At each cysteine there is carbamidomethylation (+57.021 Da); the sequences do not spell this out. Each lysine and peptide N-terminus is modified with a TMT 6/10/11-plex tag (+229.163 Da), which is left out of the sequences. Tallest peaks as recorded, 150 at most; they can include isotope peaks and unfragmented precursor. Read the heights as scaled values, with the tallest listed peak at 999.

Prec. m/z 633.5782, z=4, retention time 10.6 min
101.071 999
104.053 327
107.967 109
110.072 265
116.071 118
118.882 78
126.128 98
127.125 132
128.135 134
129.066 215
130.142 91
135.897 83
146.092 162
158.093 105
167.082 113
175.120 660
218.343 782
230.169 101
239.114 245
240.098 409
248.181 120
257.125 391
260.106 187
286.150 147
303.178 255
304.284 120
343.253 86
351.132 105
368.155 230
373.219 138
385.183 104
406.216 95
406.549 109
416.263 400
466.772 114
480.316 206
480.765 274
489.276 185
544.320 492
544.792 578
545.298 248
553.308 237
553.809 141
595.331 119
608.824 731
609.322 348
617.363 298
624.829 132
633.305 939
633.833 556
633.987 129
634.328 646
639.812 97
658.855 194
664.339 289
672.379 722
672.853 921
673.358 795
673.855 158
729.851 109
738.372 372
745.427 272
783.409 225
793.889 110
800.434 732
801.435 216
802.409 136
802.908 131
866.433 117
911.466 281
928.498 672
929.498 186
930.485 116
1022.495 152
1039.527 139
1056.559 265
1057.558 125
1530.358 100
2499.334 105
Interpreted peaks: 175.120 [y1]; 303.178 [y2]; 416.263 [y3]; 544.320 [y4]; 672.379 [y5]; 800.434 [y6]; 928.498 [y7]; 1056.559 [y8]; 343.253 [b1]; 480.316 [b2]; 617.363 [b3]; 745.427 [b4]; 373.219 [b4++]; 480.765 [b6++]; 544.792 [b7++]; 608.824 [b8++]; 406.216 [b8+++]; 672.853 [b9++]; 738.372 [b10++]; 802.409 [b11++]; 866.433 [b12++]; 158.093 [y1-NH3]; 286.150 [y2-NH3]; 783.409 [y6-NH3]; 911.466 [y7-NH3]; 1039.527 [y8-NH3]; 664.339 [b9-NH3++]; 729.851 [b10-NH3++]; 793.889 [b11-NH3++]; 257.125 [QQ internal]; 260.106 [QM internal]; 385.183 [QQQ internal]; 101.071 [imm. Q]; 104.053 [imm. M]; 110.072 [imm. H]; 230.169 [intact tag]; 126.128 [reporter]; 127.125 [reporter]; 128.135 [reporter]; 130.142 [reporter]; 406.549 [b8+++ M+1]; 545.298 [b7++ M+1]; 609.322 [b8++ M+1]; 673.358 [b9++ M+1]; 673.855 [b9++ M+2]; 801.435 [y6 M+1]; 802.908 [b11++ M+1]; 929.498 [y7 M+1]; 1057.558 [y8 M+1]
Likeliest peptide: LHHQSQQQQMQQQQQLQR
Conf.: very strong, 99%
Elemental formula: C101[13C]4H172N37[15N]O33S
Calculated mass: 2530.2774 Da
Bonds covered: 16 of 17
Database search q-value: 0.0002
From protein: Mediator of RNA polymerase II transcription subunit 15 (Med15, A6JSK4)
Order not shown by the fragments: S5-Q6

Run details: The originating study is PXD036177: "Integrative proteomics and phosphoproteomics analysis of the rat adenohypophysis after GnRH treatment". The sample was prepared from Rattus norvegicus. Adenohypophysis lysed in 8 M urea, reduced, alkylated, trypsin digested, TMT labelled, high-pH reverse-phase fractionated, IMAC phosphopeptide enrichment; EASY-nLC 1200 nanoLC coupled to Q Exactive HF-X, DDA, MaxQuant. The sample was digested using trypsin. Precursors were fragmented using HCD.